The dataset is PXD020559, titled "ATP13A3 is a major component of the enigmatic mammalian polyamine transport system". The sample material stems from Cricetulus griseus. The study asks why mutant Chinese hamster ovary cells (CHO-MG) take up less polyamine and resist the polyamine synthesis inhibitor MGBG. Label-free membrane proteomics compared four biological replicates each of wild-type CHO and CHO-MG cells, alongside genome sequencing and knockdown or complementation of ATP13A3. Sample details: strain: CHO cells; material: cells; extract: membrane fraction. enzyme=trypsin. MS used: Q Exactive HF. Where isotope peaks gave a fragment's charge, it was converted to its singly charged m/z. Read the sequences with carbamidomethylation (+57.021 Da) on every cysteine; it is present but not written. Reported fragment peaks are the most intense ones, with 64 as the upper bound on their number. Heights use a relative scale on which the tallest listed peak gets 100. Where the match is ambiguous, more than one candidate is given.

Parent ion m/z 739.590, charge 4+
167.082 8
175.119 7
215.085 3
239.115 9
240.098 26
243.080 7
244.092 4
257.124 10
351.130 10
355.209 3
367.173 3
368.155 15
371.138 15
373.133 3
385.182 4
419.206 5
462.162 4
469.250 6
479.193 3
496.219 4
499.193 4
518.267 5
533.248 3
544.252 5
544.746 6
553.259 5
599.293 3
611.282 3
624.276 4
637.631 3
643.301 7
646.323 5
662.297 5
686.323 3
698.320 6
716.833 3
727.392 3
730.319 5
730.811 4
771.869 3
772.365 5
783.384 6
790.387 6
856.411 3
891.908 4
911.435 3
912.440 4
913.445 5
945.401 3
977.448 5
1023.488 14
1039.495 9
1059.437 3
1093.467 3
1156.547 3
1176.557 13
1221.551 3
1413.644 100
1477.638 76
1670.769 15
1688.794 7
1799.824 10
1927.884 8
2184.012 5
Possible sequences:
1. (pyro)-QMQQQQQQQQQQQQHQQHQQTNR | high, 99%
Modified residues: cyclisation to pyroglutamate on the N-terminus
Chemical formula: C116H183N47O43S
Calculated monoisotopic mass: 2954.3299 Da
Matched intensity: 46%
Backbone bonds with an ion: 12 of 22
Neutral mass: 2954.331 Da
Order taken from the database: Q1-M2, Q20-N22
Interpreted peaks:
175.119: y1
215.085: a2
243.080: b2
257.124: internal-QQ
371.138: b3
385.182: internal-QQQ
499.193: b4
518.267: y4
646.323: y5
716.833: y11++
771.869: y12-H2O++
772.365: y12-NH3++
783.384: y6
911.435: y7
1039.495: y8
1156.547: y18-NH3++
1176.557: y9
1413.644: y22-H2O++
1670.769: y13-H2O
1688.794: y13
1799.824: y14-NH3
1927.884: y15-NH3
2184.012: y17-NH3